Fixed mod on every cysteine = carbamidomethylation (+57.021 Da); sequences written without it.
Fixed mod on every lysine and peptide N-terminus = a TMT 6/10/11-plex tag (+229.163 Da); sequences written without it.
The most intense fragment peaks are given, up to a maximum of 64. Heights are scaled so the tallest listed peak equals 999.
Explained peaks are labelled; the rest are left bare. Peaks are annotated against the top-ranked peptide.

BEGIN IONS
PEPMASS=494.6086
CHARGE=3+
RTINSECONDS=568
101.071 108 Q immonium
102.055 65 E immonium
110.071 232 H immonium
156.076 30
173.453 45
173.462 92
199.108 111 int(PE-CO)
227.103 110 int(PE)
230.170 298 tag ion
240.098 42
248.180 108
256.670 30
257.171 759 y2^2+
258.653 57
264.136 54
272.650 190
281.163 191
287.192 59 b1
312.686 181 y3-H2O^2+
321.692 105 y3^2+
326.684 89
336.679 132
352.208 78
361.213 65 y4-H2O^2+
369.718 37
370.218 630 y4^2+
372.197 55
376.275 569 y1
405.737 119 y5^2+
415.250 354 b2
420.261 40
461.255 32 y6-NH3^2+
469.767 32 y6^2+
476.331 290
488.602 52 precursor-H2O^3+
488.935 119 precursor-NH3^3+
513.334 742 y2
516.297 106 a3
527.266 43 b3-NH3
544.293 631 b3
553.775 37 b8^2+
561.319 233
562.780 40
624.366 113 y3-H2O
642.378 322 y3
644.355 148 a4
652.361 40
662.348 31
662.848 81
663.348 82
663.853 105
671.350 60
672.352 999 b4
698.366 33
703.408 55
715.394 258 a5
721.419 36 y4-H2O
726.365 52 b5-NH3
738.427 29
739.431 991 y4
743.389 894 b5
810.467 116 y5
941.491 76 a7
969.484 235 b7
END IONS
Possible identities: {"GQEQAPEHK": "99%"}
Molecular formula: C58[13C]8H106N16[15N]2O20
Calculated monoisotopic mass: 1480.8040 Da
Mass error: -0.0 ppm
Intensity explained: 81%
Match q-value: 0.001
Protein match: Acrosin-binding protein (ACRBP, Q8NEB7)
Location: 188-196
Organism: Homo sapiens
Specificity: one end was not made by the enzyme

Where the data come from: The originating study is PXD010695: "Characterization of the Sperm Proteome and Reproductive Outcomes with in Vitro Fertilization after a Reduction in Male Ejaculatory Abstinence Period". Sample species: Homo sapiens. Conditions of this sample: material: sperm from semen; clinical group: normal. The enzyme used for digestion was trypsin. Instrument and fragmentation method: Orbitrap Fusion, HCD.